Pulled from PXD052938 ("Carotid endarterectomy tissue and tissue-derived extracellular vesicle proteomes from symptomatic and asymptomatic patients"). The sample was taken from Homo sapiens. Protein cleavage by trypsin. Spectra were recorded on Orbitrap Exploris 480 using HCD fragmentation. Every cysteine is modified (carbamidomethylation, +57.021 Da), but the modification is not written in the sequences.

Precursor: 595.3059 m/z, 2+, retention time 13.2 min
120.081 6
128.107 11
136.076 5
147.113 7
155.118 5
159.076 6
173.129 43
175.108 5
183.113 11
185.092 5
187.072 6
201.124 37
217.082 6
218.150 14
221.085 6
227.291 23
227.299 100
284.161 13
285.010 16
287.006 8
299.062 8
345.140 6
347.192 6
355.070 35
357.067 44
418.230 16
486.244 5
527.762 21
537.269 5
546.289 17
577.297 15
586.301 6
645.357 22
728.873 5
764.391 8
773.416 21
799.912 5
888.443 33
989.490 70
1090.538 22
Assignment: VTTDQVQAEAK [99%]
Modifications: none
Chemical formula: C49H84N14O20
Precursor mass error: -1.2 ppm
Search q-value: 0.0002
Measured neutral mass: 1188.597 Da
Specificity: one end was not made by the enzyme
Residues the ladder does not order: none
Marked peaks: 147.11: y1, 218.15: y2, 347.19: y3, 418.23: y4, 546.29: y5, 645.36: y6, 773.42: y7, 888.44: y8, 989.49: y9, 1090.54: y10, 201.12: b2, 486.24: y9-H2O++, 183.11: b2-H2O, 284.16: b3-H2O, 173.13: a2, 586.30: precursor-H2O++, 217.08: internal-TD, 345.14: internal-TDQ